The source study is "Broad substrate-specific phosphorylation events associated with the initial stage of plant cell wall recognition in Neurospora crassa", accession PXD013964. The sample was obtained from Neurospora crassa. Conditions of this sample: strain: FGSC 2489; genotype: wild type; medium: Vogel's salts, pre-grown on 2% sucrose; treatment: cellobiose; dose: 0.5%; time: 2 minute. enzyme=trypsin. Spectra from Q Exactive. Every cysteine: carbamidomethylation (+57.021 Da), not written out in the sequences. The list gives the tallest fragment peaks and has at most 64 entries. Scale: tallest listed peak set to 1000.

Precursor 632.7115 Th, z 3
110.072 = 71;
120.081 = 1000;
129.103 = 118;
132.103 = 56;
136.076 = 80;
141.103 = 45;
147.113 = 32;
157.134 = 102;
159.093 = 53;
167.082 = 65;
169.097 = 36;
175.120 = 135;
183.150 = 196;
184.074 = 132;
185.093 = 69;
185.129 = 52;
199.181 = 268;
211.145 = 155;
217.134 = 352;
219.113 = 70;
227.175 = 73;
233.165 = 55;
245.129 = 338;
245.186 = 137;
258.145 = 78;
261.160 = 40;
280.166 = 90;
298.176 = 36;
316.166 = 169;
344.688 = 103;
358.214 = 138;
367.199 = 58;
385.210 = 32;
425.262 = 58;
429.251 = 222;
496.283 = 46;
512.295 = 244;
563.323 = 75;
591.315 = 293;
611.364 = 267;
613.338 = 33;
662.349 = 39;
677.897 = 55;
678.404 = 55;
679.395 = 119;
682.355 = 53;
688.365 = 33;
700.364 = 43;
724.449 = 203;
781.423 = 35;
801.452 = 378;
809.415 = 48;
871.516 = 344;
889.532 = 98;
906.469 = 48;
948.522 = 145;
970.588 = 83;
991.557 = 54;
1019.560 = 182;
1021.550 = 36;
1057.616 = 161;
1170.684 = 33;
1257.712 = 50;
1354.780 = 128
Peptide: ILPFAPSLSVFLVSHLR, probability 99%
Chemical formula: C92H146N22O21; Theoretical neutral mass: 1895.1033 Da; Cleavages seen: 10 of 16; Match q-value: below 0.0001; From protein: Midasin (NCU06468, Q7RYV1); Position in protein: 90-106; Protein's organism: Neurospora crassa
Fragment matches: 110.072 H immonium, 120.081 F immonium, 175.120 y1, 199.181 a2, 227.175 b2, 280.166 int(PSL-H2O), 298.176 int(PSL), 316.166 int(PFA), 358.214 int(LPF), 385.210 int(PSLS), 425.262 y3, 429.251 int(LPFA), 512.295 y4, 611.364 y5, 613.338 int(PFAPSL), 677.897 y12²⁺, 678.404 y12²⁺ iso1, 724.449 y6, 871.516 y7, 970.588 y8, 1057.616 y9, 1354.780 y12